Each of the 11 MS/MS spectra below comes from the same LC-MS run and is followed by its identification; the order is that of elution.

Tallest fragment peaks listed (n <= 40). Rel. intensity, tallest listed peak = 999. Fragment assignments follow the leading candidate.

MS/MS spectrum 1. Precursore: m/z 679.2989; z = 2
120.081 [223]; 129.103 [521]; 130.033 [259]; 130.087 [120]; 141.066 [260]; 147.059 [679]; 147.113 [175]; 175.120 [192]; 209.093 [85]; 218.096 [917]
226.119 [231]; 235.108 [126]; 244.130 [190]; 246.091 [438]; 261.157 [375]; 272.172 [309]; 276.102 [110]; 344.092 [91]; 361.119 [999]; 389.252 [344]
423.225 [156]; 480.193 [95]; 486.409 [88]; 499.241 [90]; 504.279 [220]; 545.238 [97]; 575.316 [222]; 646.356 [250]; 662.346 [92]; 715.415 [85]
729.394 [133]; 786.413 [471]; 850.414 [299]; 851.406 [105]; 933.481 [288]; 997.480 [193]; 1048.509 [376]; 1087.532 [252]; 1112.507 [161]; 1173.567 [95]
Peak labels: Imm-F = 120.081, y1-H2O+ = 129.103, y1-NH3+ = 130.087, a1+ = 147.059, y1+ = 147.113, a2+ = 218.096, y2-NH3+ = 244.130, b2+ = 246.091, y2+ = 261.157, internal GM[+15.9949]A = 276.102, b3+ = 361.119, y3+ = 389.252, y9++ = 499.241, y4+ = 504.279, y5+ = 575.316, y6+ = 646.356, y7-CH4SO+ = 729.394, y8-CH4SO+ = 786.413, y8+ = 850.414, y9-CH4SO+ = 933.481, y9+ = 997.480, y10-CH4SO+ = 1048.509, y10+ = 1112.507
Candidates:
* C[+71.0371]ADFGM[+15.9949]AADKNK | strong

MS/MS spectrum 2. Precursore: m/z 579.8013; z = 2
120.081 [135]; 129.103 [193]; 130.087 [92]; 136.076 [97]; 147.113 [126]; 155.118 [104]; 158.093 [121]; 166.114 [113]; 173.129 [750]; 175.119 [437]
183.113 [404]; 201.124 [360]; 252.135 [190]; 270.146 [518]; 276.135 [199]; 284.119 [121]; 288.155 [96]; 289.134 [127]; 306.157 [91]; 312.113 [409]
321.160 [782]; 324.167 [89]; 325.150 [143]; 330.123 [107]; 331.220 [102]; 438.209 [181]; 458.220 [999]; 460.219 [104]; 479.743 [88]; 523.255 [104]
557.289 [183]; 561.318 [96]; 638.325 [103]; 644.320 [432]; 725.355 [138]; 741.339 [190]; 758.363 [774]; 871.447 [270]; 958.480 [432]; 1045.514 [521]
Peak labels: y1-H2O+ = 129.103, y1-NH3+ = 130.087, y1+ = 147.113, a2+ = 173.129, b2-H2O+ = 183.113, b2+ = 201.124, b3-H2O+ = 270.146, internal HC[+71.0371]-CO = 284.119, b3+ = 288.155, internal SVH-H2O = 306.157, internal HC[+71.0371] = 312.113, y2+ = 321.160, internal SVH = 324.167, internal NSVH = 438.209, y3+ = 458.220, y8++ = 479.743, y9++ = 523.255, y4+ = 557.289, y5+ = 644.320, y6-NH3+ = 741.339, y6+ = 758.363, y7+ = 871.447, y8+ = 958.480, y9+ = 1045.514
Candidates:
* ISSLNSVHC[+71.0371]K | strong

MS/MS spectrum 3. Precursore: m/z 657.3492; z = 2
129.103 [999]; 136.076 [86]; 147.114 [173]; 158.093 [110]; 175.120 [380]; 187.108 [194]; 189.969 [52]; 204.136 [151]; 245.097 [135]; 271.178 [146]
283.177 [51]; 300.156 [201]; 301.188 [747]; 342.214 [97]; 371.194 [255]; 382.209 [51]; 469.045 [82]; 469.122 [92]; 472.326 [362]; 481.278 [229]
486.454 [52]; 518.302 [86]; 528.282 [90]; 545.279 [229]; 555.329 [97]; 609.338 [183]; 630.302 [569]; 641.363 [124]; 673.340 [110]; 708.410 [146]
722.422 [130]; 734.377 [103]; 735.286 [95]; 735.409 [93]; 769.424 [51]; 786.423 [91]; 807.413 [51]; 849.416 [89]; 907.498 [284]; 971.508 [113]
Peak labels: y1-H2O+ = 129.103, y1+ = 147.114, a2+ = 187.108, y2+ = 204.136, y3-H2O+ = 283.177, y3+ = 301.188, b4-H2O+ = 382.209, y5-CH4SO+ = 481.278, b5+ = 528.282, y5+ = 545.279, y7-CH4SO+ = 609.338, b6+ = 641.363, y7+ = 673.340, y8-CH4SO+ = 722.422, b8+ = 769.424, y8+ = 786.423, y10+ = 971.508
Candidates:
* DVKGQIGAPM(ox)PGK | very strong
Calculated monoisotopic mass: 1312.6809 Da | Precursor mass error: +2.2 ppm | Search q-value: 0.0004

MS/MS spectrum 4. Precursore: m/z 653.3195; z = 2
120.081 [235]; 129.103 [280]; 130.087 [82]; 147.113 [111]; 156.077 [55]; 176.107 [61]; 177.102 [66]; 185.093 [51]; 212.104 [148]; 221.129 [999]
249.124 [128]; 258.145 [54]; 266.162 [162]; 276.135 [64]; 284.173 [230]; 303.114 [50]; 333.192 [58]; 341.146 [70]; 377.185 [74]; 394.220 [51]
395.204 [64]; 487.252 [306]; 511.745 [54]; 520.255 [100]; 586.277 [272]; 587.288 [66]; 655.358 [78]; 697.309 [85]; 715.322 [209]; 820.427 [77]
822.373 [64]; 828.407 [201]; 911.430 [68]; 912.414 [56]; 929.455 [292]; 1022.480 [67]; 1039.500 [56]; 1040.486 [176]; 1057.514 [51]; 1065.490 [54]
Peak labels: Imm-F = 120.081, y1-H2O+ = 129.103, y1-NH3+ = 130.087, y1+ = 147.113, a2+ = 221.129, b2+ = 249.124, y2-H2O+ = 266.162, internal FQ = 276.135, y2+ = 284.173, internal C[+71.0371]Q = 303.114, b3+ = 377.185, y3-H2O+ = 394.220, y3-NH3+ = 395.204, y8-H2O++ = 520.255, y4+ = 586.277, y5-H2O+ = 697.309, y5+ = 715.322, y6+ = 828.407, y7+ = 929.455, y8-H2O+ = 1039.500, y8-NH3+ = 1040.486, y8+ = 1057.514
Candidates:
* TFQTLEC[+71.0371]QHK | strong

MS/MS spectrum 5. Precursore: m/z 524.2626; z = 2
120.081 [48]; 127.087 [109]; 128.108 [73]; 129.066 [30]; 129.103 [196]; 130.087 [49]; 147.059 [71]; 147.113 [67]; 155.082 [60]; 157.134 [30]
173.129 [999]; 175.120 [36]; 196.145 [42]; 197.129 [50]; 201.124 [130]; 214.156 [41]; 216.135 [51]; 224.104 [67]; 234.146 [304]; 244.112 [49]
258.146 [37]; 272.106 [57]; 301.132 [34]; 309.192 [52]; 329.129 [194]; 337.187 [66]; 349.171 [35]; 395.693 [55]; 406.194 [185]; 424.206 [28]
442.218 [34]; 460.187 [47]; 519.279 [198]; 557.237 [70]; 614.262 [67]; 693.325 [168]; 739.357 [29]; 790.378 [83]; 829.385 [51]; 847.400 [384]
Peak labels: internal GP-CO = 127.087, y1-H2O+ = 129.103, y1-NH3+ = 130.087, y1+ = 147.113, internal GP = 155.082, a2+ = 173.129, b2+ = 201.124, y2-H2O+ = 216.135, y2+ = 234.146, internal PC[+71.0371]-CO = 244.112, b3+ = 258.146, internal PC[+71.0371] = 272.106, internal GPC[+71.0371] = 329.129, b4-H2O+ = 337.187, y3+ = 349.171, y7++ = 395.693, y4+ = 406.194, y8++ = 424.206, internal C[+71.0371]LGD = 460.187, y5+ = 519.279, internal PC[+71.0371]LGD = 557.237, y6+ = 693.325, y7+ = 790.378, y8-H2O+ = 829.385, y8+ = 847.400
Candidates:
* TVGPC[+71.0371]LGDSK | strong

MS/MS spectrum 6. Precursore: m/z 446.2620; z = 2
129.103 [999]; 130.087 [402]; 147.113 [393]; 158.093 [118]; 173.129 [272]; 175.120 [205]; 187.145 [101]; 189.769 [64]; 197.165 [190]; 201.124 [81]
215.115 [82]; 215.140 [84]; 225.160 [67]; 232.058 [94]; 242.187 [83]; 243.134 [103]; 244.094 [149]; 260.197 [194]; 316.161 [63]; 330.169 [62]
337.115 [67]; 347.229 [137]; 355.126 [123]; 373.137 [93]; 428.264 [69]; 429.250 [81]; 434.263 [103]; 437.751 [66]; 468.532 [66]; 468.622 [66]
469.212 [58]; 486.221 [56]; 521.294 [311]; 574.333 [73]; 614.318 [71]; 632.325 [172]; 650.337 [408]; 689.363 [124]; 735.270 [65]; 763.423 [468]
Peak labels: y1-H2O+ = 129.103, y1-NH3+ = 130.087, y1+ = 147.113, y2-H2O+ = 242.187, y2+ = 260.197, internal TVE = 330.169, y3+ = 347.229, y4+ = 434.263, prec-NH3++ = 437.751, b6-H2O+ = 614.318, b6+ = 632.325, y7+ = 763.423
Candidates:
* KTVESSLK | very strong
Calculated monoisotopic mass: 890.5073 Da | Precursor mass error: +2.4 ppm | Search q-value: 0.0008

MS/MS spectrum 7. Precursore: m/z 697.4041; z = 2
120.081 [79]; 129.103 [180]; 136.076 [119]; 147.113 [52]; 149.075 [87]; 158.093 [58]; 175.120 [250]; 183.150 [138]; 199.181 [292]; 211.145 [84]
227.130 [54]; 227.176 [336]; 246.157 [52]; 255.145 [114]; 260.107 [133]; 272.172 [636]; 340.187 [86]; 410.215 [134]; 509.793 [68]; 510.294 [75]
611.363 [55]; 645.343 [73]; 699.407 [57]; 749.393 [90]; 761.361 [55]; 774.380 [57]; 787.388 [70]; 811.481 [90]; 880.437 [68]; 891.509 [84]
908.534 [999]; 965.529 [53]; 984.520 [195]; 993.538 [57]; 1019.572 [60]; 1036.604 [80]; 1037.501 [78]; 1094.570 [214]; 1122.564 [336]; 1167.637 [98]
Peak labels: y1-NH3+ = 158.093, y1+ = 175.120, internal PL-CO = 183.150, a2+ = 199.181, internal PL = 211.145, b2+ = 227.176, internal MQ = 260.107, y9-H2O++ = 509.793, y9-H2O++ isotope = 510.294, y5+ = 611.363, y7+ = 811.481, y8-NH3+ = 891.509, y8+ = 908.534, y9-NH3+ = 1019.572, y10+ = 1167.637
Candidates:
* LLMQPLSSIHVR | very strong
Calculated monoisotopic mass: 1392.7911 Da | Precursor mass error: +1.8 ppm | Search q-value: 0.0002

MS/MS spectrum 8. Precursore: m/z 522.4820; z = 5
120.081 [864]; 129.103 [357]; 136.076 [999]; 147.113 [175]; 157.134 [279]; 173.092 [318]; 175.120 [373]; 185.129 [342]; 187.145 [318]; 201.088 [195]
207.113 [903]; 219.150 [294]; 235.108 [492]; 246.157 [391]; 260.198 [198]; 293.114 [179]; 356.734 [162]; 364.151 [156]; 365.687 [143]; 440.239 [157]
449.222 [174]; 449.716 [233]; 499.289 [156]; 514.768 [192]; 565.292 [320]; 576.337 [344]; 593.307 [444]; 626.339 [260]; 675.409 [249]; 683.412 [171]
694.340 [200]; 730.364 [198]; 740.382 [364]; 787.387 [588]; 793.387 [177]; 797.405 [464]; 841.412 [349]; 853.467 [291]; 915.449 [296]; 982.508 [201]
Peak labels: Imm-F = 120.081, a2+ = 157.134, y1+ = 175.120, b2+ = 185.129, y2+ = 246.157, y6++ = 365.687, y8-H2O++ = 449.222, y8-NH3++ = 449.716, y9++ = 514.768, y10++ = 565.292, y5+ = 593.307, b7+ = 683.412, y6+ = 730.364, y7+ = 787.387, y8+ = 915.449
Candidates:
* IAAGEKIPLSQEEITLQGHAFEAR | strong
Calculated monoisotopic mass: 2607.3657 Da | Precursor mass error: +3.0 ppm | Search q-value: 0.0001
Apparently also in the isolation window: AYIAYELNSVQHR [z=3] - b2+ = 235.108, y3+ = 440.239, y5+ = 626.339, y6+ = 740.382, y7+ = 853.467, y8+ = 982.508

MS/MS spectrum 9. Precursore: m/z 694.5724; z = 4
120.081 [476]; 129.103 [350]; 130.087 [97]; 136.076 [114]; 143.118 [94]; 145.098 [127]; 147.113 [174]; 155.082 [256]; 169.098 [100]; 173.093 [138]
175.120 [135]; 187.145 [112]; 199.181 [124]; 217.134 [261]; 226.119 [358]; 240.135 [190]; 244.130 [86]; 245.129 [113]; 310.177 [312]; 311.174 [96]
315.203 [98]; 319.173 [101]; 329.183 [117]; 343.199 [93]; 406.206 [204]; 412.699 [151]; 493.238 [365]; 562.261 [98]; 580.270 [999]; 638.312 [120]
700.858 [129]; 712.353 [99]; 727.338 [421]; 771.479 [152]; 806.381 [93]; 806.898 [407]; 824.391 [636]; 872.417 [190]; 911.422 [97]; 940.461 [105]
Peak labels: Imm-F = 120.081, y1+ = 175.120, internal PF-CO = 217.134, b2-H2O+ = 240.135, internal PF = 245.129, b3-H2O+ = 311.174, y3+ = 319.173, b3+ = 329.183, internal TLQ = 343.199, y4+ = 406.206, y8++ = 412.699, y5+ = 493.238, y6-H2O+ = 562.261, y6+ = 580.270, y7+ = 727.338, y8-H2O+ = 806.381, y8+ = 824.391, y9+ = 911.422
Candidates:
* EKAMTDTFTLQAHDQFSPFSSSSGR | strong
Calculated monoisotopic mass: 2774.2606 Da | Precursor mass error: -0.0 ppm | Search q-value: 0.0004

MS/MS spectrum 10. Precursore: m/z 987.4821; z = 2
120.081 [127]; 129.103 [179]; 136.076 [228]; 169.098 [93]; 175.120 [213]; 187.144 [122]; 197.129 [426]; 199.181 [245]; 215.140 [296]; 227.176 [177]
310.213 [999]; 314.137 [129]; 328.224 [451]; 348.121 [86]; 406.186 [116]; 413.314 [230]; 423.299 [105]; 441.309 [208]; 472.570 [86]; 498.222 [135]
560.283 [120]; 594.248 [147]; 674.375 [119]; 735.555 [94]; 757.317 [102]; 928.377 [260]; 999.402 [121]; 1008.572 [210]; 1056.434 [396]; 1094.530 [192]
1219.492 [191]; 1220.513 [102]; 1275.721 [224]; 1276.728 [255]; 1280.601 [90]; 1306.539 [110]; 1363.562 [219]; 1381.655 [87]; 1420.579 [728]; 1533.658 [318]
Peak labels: Imm-Y = 136.076, y1+ = 175.120, a2+ = 187.144, b2-H2O+ = 197.129, internal LI-CO = 199.181, b2+ = 215.140, internal LI = 227.176, b3-H2O+ = 310.213, b3+ = 328.224, y3+ = 406.186, a4+ = 413.314, b4-H2O+ = 423.299, b4+ = 441.309, y5+ = 594.248, y6+ = 757.317, y8+ = 928.377, y9+ = 999.402, y10+ = 1056.434, y11+ = 1219.492, y12+ = 1306.539, y13+ = 1363.562, y14+ = 1420.579, y15+ = 1533.658
Candidates:
* ITLIIGGSYGAGNYGMC[+71.0371]GR | strong

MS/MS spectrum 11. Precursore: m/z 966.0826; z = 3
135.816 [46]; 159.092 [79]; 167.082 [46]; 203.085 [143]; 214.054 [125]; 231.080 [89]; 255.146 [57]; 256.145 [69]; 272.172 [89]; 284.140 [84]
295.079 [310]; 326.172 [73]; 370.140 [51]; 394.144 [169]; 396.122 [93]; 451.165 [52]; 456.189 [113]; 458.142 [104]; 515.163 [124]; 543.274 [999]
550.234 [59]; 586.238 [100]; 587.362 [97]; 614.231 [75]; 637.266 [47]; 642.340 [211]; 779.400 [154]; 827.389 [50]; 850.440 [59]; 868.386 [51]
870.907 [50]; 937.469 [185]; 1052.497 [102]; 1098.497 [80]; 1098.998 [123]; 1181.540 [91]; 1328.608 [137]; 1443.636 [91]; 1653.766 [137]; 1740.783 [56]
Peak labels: Imm-W = 159.092, b2-CH4SO+ = 231.080, y2-NH3+ = 255.146, internal PW-CO = 256.145, y2+ = 272.172, internal PW = 284.140, b2+ = 295.079, internal PID = 326.172, b3-CH4SO+ = 394.144, b4-CH4SO+ = 451.165, internal PWGD = 456.189, b3+ = 458.142, b4+ = 515.163, y4+ = 543.274, b5-CH4SO+ = 550.234, a5+ = 586.238, b5+ = 614.231, b6-CH4SO+ = 637.266, y5+ = 642.340, y6+ = 779.400, y14++ = 827.389, y7+ = 850.440, y15++ = 870.907, y8+ = 937.469, y9+ = 1052.497, y19++ = 1098.497, y19++ isotope = 1098.998, y10+ = 1181.540, y11+ = 1328.608, y12+ = 1443.636, y14+ = 1653.766
Candidates:
* M[+15.9949]M[+15.9949]YGVSPWGDSPIDFEDSAHVPC[+71.0371]PR | strong

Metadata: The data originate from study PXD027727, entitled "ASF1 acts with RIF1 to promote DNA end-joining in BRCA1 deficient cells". Origin (species): Homo sapiens. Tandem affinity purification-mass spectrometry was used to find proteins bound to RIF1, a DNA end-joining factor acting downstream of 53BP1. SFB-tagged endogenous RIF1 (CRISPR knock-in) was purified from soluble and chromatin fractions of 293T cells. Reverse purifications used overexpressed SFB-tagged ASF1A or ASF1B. Recorded for this sample: strain: HEK293T; material: cells; genotype: SFB tag knock-in at endogenous RIF1 N-terminus; treatment: bait: SFB-RIF1; extract: soluble fraction, tandem affinity purification. Digested with trypsin. The peptide ions were fragmented by HCD; the mass spectrometer was Q Exactive HF.